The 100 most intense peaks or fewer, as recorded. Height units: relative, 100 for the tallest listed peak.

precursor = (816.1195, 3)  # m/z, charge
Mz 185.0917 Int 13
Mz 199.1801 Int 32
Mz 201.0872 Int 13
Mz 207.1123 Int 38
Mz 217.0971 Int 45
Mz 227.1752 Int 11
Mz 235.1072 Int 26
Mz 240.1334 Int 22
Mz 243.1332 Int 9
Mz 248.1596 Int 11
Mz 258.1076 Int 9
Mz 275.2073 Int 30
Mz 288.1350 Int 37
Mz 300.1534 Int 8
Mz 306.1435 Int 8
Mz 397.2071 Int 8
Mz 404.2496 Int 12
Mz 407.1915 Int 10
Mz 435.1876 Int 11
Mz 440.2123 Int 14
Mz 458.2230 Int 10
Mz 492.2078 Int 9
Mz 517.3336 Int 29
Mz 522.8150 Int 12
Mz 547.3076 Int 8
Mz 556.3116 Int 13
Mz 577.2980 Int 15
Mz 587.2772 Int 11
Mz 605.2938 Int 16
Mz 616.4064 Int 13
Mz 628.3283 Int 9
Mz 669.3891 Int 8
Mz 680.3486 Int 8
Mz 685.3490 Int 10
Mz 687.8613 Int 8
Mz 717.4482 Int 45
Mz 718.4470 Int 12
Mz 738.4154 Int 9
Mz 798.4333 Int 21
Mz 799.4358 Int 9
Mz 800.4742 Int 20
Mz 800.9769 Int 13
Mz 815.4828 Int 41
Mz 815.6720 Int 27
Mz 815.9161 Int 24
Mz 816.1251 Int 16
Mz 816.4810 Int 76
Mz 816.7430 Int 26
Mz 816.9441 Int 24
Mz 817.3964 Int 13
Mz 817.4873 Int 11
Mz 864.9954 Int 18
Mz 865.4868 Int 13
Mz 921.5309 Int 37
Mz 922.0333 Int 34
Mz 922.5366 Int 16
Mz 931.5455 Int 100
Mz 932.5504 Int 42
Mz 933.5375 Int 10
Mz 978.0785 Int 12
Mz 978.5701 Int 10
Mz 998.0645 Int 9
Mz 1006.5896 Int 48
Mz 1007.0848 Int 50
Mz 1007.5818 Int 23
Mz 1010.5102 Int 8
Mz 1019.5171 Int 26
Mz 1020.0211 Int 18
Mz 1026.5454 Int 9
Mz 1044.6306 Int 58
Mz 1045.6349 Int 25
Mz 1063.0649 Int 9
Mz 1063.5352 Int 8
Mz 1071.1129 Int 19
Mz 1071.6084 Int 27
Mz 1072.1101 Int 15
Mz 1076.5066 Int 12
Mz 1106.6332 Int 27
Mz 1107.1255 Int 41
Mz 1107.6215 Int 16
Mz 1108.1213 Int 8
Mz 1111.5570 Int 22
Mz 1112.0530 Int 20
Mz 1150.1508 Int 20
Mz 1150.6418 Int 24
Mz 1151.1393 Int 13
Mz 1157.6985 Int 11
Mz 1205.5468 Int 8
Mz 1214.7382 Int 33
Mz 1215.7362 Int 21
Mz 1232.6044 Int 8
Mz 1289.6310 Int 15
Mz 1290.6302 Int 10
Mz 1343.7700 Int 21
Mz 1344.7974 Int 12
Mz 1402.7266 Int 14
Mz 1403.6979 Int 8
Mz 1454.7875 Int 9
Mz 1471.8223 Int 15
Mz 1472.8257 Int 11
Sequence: FSAEGIIEKQEGLIDVTVLEKK
Confidence in the match: firm
Molecular formula: C110H184N26O36 | Explained intensity: 66% | Bonds covered: 19 of 21 | Protein: Monooxygenase (BATR1942_01160, A0ABN3Z619) | Position in protein: 22-43 | Order not fixed by the main ion series: D15-V16
Fragment matches: 199.1801 = internal-II-CO, 201.0872 = internal-AE, 207.1123 = a2, 217.0971 = b2-H2O, 227.1752 = internal-II, 235.1072 = b2, 243.1332 = internal-IE, 258.1076 = internal-QE, 275.2073 = y2, 288.1350 = b3-H2O, 300.1534 = internal-EGI, 306.1435 = b3, 404.2496 = y3, 407.1915 = a4, 435.1876 = b4, 492.2078 = b5, 517.3336 = y4, 522.8150 = y9(2+), 577.2980 = a6, 587.2772 = b6-H2O, 605.2938 = b6, 616.4064 = y5, 717.4482 = y6, 718.4470 = y6 iso1, 800.4742 = y14(2+), 800.9769 = y14(2+) iso1, 864.9954 = y15(2+), 921.5309 = y16(2+), 922.0333 = y16(2+) iso1, 922.5366 = y16(2+) iso2, 931.5455 = y8, 932.5504 = y8 iso1, 978.0785 = y17(2+), 998.0645 = y18-NH3(2+), 1006.5896 = y18(2+), 1007.0848 = y18(2+) iso1, 1007.5818 = y18(2+) iso2, 1044.6306 = y9, 1045.6349 = y9 iso1, 1071.1129 = y19(2+), 1071.6084 = y19(2+) iso1, 1072.1101 = y19(2+) iso2, 1106.6332 = y20(2+), 1107.1255 = y20(2+) iso1, 1107.6215 = y20(2+) iso2, 1108.1213 = y20(2+) iso3, 1150.1508 = y21(2+), 1157.6985 = y10, 1214.7382 = y11, 1215.7362 = y11 iso1, 1232.6044 = b11, 1289.6310 = b12, 1290.6302 = b12 iso1, 1343.7700 = y12, 1402.7266 = b13, 1454.7875 = y13-NH3, 1471.8223 = y13, 1472.8257 = y13 iso1

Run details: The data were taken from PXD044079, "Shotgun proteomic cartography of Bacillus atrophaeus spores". This one is from Bacillus atrophaeus ATCC 9372. Experimental condition: strain: ATCC 9372; material: spores; extract: SDS-PAGE single band, trypsin digest. Proteolysis: trypsin. Instrument of acquisition: Q Exactive HF.